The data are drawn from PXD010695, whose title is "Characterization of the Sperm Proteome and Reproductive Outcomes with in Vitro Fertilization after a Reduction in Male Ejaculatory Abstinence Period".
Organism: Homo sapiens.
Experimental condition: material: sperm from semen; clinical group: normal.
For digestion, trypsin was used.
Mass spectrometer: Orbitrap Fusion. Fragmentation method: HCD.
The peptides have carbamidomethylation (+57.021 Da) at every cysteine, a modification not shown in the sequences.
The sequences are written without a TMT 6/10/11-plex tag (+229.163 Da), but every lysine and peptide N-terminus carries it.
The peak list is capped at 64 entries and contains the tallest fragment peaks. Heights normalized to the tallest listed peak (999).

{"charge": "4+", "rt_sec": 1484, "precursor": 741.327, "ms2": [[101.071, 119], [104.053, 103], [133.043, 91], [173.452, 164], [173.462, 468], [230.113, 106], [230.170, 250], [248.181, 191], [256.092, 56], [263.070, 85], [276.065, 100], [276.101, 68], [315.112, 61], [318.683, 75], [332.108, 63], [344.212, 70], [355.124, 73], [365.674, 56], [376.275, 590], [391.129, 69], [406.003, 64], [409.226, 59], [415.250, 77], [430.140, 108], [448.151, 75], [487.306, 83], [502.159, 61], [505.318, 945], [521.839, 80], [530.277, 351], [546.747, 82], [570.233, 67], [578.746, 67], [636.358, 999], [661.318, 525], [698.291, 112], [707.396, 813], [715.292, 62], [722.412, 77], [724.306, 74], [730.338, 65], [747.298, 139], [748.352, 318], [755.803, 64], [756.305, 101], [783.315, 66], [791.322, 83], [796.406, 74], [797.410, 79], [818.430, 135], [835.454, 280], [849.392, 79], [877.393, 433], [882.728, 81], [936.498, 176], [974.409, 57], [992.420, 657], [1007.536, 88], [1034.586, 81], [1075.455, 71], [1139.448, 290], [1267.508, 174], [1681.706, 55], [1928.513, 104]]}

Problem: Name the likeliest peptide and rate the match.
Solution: {"NADMSEDM[Oxidation]QQDAVDCATQAMEK": "99%"}

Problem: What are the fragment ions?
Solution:
101.07	immonium Q
104.05	immonium M
133.04	immonium C(cam)
230.11	internal TQ
230.17	intact tag
263.07	internal DM[Oxidation]
276.07	internal DC
276.10	internal M[Oxidation]Q
318.68	y3 2+
332.11	internal SED
344.21	b1
376.28	y1
391.13	internal DM[Oxidation]Q
409.23	y5-H2O 2+
415.25	b2
448.15	internal DCAT
487.31	y2-H2O
505.32	y2
530.28	b3
636.36	y3
661.32	b4
707.40	y4
730.34	b5-H2O
748.35	b5
818.43	y5-NH3
835.45	y5
849.39	a6
877.39	b6
936.50	y6
974.41	b7-H2O
992.42	b7
1007.54	y7
1075.46	b8-CH4SO
1139.45	b8
1267.51	b9

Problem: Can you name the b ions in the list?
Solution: b1, b2, b3, b4, b5, b6, b7, b8 and b9.

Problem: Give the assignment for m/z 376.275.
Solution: The identity of the m/z 376.275 peak is y1: the last residue (K), charge 1+.